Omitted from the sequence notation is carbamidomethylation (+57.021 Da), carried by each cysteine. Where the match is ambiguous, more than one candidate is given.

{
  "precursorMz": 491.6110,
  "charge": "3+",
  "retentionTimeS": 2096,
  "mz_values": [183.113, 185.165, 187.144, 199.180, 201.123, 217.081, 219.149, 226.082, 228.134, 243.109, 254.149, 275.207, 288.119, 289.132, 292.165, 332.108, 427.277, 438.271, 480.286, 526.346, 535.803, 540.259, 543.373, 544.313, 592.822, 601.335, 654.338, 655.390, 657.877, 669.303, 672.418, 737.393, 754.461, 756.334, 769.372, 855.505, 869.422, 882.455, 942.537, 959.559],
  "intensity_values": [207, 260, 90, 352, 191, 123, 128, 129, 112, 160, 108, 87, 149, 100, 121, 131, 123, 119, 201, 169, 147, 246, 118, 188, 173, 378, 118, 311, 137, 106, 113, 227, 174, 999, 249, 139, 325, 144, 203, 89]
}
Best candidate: ASLNQSTVEVLRR
Confidence in the match: 0.99
Mods: none
Calculated mass: 1471.8107 Da
Bonds covered: 6 of 12
From protein: Stomatin-like protein (LMXM_05_1040, E9AKL0)
Location: 175-187
Organism: Leishmania mexicana
Order taken from the database: A1-S2, S6-V8, V10-R13
Assigned peaks: 254.149 is b3-H2O, 427.277 is y3-NH3, 480.286 is y8(2+), 526.346 is y4-NH3, 535.803 is y9-NH3(2+), 543.373 is y4, 544.313 is y9(2+), 592.822 is y10-NH3(2+), 601.335 is y10(2+), 655.390 is y5-NH3, 657.877 is y11(2+), 672.418 is y5, 754.461 is y6-NH3, 855.505 is y7-NH3, 942.537 is y8-NH3, 959.559 is y8

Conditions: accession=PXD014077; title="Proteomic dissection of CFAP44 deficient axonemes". Derived from Leishmania mexicana MHOM/GT/2001/U1103. Conditions of this sample: strain: MHOM/GT/2001/U1103 Cas9 T7; material: flagellar skeletons (axonemes) of promastigotes; genotype: parental (Cas9 T7); extract: detergent- and salt-insoluble flagellar skeleton fraction. The protein sample was treated with trypsin for digestion. MS/MS on Q Exactive, fragmentation by HCD.